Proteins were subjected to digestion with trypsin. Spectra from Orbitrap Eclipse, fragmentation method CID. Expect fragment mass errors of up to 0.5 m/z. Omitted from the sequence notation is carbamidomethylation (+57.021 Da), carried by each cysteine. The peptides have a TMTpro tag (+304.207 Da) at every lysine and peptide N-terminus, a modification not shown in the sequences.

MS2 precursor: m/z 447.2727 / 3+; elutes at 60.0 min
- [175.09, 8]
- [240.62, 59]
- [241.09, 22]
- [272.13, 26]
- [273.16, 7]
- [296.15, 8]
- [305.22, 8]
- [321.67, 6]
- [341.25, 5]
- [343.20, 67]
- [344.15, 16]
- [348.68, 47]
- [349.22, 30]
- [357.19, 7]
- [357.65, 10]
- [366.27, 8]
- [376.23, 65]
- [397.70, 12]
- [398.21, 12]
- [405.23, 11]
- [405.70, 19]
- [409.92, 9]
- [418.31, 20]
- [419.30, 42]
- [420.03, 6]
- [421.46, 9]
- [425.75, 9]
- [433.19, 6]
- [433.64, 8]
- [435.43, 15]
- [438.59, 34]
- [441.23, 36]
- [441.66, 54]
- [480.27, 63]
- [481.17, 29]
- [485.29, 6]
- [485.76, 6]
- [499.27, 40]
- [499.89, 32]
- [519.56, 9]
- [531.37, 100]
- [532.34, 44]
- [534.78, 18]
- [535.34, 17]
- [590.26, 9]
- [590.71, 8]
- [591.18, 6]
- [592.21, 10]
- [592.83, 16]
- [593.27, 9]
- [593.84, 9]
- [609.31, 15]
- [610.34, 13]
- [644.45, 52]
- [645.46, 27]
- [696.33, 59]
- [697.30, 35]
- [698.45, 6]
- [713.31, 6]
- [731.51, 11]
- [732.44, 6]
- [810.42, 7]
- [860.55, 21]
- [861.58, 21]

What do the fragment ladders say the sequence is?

Precursor m/z 447.2727, charge 3+, neutral mass 1338.796 Da.

y fragments, read from the C-terminus, starting with one water and one proton (19.018):
y1 175.09: +156.07 = R
y2 272.13: +97.04 = P
y3 343.20: +71.07 = A
y4 480.27: +137.07 = H
y5 609.31: +129.04 = E
y6 696.33: +87.02 = S
Remainder from the last y ion to MH+: 643.47 = a stretch of undetermined residues

b series (read from the N-terminus; start 1.007, a proton):
b1 418.31: +417.30 = L/I with the terminal +304.21
b2 531.37: +113.06 = L/I
b3 644.45: +113.08 = L/I
b4 731.51: +87.06 = S
b5 860.55: +129.04 = E

Calculated mass 1338.794 Da; matched peptide LLISEHAPR. Telling L from I takes more than these masses.

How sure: firm, 99%
Marked peaks: y1 175.09 | y2 272.13 | y3 343.20 | y4 480.27 | y4 2+ 240.62 | y5 609.31 | y5 2+ 305.22 | y6 696.33 | y6 2+ 348.68 | y7 2+ 405.70 | b1 418.31 | b2 531.37 | b3 644.45 | b4 731.51 | b4 2+ 366.27 | b5 860.55 | b6 2+ 499.27 | b7 2+ 534.78 | y5-H2O 2+ 296.15 | b4-H2O 2+ 357.19 | precursor-H2O 3+ 441.23 | b2 iso1 532.34 | b3 iso1 645.46 | y6 iso1 697.30 | b4 iso1 732.44